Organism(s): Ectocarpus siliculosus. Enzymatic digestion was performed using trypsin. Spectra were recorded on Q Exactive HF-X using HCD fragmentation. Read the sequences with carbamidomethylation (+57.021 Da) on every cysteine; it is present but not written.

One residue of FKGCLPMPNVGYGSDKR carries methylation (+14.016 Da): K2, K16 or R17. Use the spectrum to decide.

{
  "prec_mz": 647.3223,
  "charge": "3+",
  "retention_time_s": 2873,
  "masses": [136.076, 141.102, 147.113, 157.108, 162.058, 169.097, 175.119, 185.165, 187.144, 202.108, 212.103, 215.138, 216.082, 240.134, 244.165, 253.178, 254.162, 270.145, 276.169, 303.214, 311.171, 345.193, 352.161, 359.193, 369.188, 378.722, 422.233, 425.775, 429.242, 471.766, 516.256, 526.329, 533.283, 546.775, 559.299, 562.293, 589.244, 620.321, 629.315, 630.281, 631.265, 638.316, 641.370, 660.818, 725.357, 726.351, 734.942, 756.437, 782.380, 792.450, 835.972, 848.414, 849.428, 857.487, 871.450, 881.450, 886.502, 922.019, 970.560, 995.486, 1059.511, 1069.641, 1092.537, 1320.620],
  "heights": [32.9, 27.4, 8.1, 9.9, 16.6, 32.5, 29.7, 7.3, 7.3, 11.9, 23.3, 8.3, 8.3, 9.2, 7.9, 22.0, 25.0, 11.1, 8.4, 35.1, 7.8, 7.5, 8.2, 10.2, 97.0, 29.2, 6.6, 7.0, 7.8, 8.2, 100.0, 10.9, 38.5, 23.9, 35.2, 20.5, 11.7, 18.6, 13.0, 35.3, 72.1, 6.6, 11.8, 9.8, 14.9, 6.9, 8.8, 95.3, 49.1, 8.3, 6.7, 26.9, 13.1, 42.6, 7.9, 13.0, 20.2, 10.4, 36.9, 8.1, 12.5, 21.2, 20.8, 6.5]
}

It is on K2, making the peptide FK(me)GCLPMPNVGYGSDKR. A modification at K2 accounts for y2 at 303.214, y7 at 782.380 and b7 at 848.414, whereas one at K16 does not. Judged by y1 at 175.119, y2 at 303.214 and y7 at 782.380, the fit is to K2 and not to R17.

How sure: 0.99
Interpreted peaks:
imm(Y) 136.076
y1-H2O 157.108
y1 175.119
y2 303.214
internal-PNV 311.171
b6++ 359.193
y10++ 546.775
y5 562.293
b5 620.321
y12++ 660.818
y6 725.357
y7 782.380
b7 848.414
y8 881.450
y9 995.486
b9 1059.511
y10 1092.537
y12 1320.620